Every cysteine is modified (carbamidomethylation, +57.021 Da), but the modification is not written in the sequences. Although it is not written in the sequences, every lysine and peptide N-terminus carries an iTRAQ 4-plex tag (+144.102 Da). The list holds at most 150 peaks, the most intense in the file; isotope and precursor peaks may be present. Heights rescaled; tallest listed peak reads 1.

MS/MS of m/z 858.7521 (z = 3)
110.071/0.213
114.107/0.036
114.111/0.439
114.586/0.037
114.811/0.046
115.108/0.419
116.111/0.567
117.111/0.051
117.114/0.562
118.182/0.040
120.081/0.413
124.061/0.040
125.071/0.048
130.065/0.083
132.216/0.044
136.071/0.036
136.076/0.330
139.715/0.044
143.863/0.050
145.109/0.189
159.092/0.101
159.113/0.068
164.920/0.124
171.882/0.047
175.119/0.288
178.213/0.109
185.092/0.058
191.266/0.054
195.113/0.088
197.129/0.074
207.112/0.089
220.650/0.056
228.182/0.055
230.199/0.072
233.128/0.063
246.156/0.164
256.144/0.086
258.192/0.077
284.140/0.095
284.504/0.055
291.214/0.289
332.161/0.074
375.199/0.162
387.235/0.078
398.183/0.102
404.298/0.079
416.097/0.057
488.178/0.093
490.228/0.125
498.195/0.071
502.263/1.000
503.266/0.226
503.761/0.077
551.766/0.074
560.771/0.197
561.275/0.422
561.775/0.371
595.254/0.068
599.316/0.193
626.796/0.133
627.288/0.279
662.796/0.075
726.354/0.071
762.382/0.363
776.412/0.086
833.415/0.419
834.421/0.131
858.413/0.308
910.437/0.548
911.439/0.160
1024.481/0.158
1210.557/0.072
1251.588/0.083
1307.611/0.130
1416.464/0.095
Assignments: 175.119 = y1 +R | 246.156 = y2 +A | 375.199 = y3 +E | 490.228 = y4 +D | 627.288 = y5 +H | 726.354 = y6 +V | 910.437 = y8 +PS | 1024.481 = y9 +N | 1210.557 = y10 +W | 1307.611 = y11 +P | 258.192 = b1 +I | 387.235 = b2 +E | 502.263 = b3 +D | 599.316 = b4 +P | 762.382 = b5 +Y | 833.415 = b6 +A | 230.199 = a1 | 185.092 = int SP | 256.144 = int PW-28 | 284.140 = int PW | 332.161 = int PYA | 398.183 = int PWN | 110.071 = imm H | 120.081 = imm F | 136.076 = imm Y | 159.092 = imm W | 145.109 = tag ion | 114.107 = reporter | 114.111 = reporter | 115.108 = reporter | 116.111 = reporter | 117.111 = reporter | 117.114 = reporter | 503.266 = b3 13C | 834.421 = b6 13C | 911.439 = y8 13C
Candidate peptides:
#1 IEDPYAISFSPWNPSVHDEAR	99%
Modified residues: only the fixed ones
Formula: C114[13C]3H168N29[15N]O36
Calculated monoisotopic mass: 2573.2309 Da
Precursor error: +1.4 ppm
Intensity explained: 68%
Source protein: AKT-interacting protein (Aktip, Q64362)
Protein positions: 230-250
Species: Mus musculus
Neutral mass: 2573.234 Da

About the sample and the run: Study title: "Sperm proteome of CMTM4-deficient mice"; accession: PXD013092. The sample was taken from Mus musculus. The sample: material: sperm; itraq mix: Cmtm4 knockout and wild type. Enzymatic digestion was performed using trypsin. Data were collected on Q Exactive.